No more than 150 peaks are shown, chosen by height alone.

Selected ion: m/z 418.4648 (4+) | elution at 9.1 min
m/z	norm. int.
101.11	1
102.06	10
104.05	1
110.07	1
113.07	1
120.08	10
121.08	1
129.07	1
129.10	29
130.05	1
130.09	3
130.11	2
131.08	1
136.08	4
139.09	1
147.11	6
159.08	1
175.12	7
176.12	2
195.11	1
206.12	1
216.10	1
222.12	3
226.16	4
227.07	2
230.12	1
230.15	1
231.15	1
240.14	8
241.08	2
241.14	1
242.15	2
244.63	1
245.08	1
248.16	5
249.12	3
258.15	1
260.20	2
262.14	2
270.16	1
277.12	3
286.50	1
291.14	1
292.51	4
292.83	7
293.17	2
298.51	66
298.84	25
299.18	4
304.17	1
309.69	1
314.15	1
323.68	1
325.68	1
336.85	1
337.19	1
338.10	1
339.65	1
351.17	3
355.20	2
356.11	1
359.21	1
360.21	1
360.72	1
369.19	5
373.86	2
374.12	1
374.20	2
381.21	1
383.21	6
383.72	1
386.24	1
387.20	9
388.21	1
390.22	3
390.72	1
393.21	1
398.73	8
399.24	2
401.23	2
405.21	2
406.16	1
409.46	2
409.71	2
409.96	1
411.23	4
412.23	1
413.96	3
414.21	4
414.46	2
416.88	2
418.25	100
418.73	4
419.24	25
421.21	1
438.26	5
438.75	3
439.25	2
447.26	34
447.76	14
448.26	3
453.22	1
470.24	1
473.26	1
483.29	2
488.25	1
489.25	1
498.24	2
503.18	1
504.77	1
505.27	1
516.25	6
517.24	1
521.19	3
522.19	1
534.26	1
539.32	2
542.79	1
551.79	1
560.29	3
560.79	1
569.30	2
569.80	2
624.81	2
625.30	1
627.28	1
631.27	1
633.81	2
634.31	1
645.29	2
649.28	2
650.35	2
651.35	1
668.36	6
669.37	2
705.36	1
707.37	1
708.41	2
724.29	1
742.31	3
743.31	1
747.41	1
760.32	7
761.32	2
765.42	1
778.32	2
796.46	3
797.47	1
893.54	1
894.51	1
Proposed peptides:
- EKFEEDPKEKYTK | 99%
Modifications: none
Chemical formula: C75H115N17O26
Theoretical neutral mass: 1669.8199 Da
Precursor mass error: +6.1 ppm
Explained intensity: 58%
Backbone bonds with an ion: 11 of 12
Source protein: Methyl-coenzyme M reductase subunit alpha (mcrA, Q6LWZ5)
Location: 14-26
Taxon: Methanococcus maripaludis
Neutral mass: 1669.830 Da
Residues whose order the peaks leave open: E1-K2
Labelled peaks:
* 147.11 = y1
* 248.16 = y2
* 411.23 = y3
* 206.12 = y3^2
* 539.32 = y4
* 270.16 = y4^2
* 668.36 = y5
* 796.46 = y6
* 398.73 = y6^2
* 447.26 = y7^2
* 298.51 = y7^3
* 504.77 = y8^2
* 336.85 = y8^3
* 569.30 = y9^2
* 633.81 = y10^2
* 258.15 = b2
* 405.21 = b3
* 534.26 = b4
* 129.10 = y1-H2O
* 130.09 = y1-NH3
* 393.21 = y3-H2O
* 650.35 = y5-H2O
* 325.68 = y5-H2O^2
* 390.22 = y6-NH3^2
* 438.26 = y7-H2O^2
* 560.29 = y9-H2O^2
* 624.81 = y10-H2O^2
* 625.30 = y10-NH3^2
* 240.14 = b2-H2O
* 387.20 = b3-H2O
* 516.25 = b4-H2O
* 645.29 = b5-H2O
* 760.32 = b6-H2O
* 102.06 = a1
* 230.15 = a2
* 413.96 = prec-H2O^4
* 414.21 = prec-NH3^4
* 226.16 = PK internal
* 227.07 = ED-H2O internal
* 245.08 = ED internal
* 337.19 = PKE-H2O internal
* 355.20 = PKE internal
* 356.11 = EED-H2O internal
* 374.12 = EED internal
* 386.24 = KEK internal
* 406.16 = FEE internal
* 421.21 = EKY internal
* 483.29 = PKEK internal
* 521.19 = FEED internal
* 747.41 = PKEKYT internal
* 101.11 = K immonium
* 120.08 = F immonium
* 136.08 = Y immonium
* 121.08 = F immonium+i
* 130.11 = y1-H2O+i
* 241.14 = b2-H2O+i
* 298.84 = y7^3+i
* 299.18 = y7^3+2i
* 388.21 = b3-H2O+i
* 390.72 = y6-NH3^2+i
* 399.24 = y6^2+i
* 412.23 = y3+i
* 414.46 = prec-NH3^4+i
* 447.76 = y7^2+i
* 448.26 = y7^2+2i
* 505.27 = y8^2+i
* 560.79 = y9-H2O^2+i
* 569.80 = y9^2+i
* 634.31 = y10^2+i
* 651.35 = y5-H2O+i
* 669.37 = y5+i
* 761.32 = b6-H2O+i
* 797.47 = y6+i

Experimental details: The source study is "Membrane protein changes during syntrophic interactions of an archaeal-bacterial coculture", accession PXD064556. The study's record names Nitratidesulfovibrio vulgaris str. Hildenborough and Methanococcus maripaludis S2. The study examines how membrane proteins change when the methanogenic archaeon Methanococcus maripaludis grows in syntrophic coculture with the bacterium Desulfovibrio vulgaris. Monocultures of each partner and cocultures were grown anaerobically in CCMA medium to stationary phase, in 5 biological replicates each, and analysed by label-free proteomics. Recorded for this sample: material: whole cells; medium: CCMA medium, anaerobic, 37 °C; time: stationary phase. The protein sample was treated with trypsin for digestion. How were the spectra acquired? On Orbitrap Exploris 480, using HCD.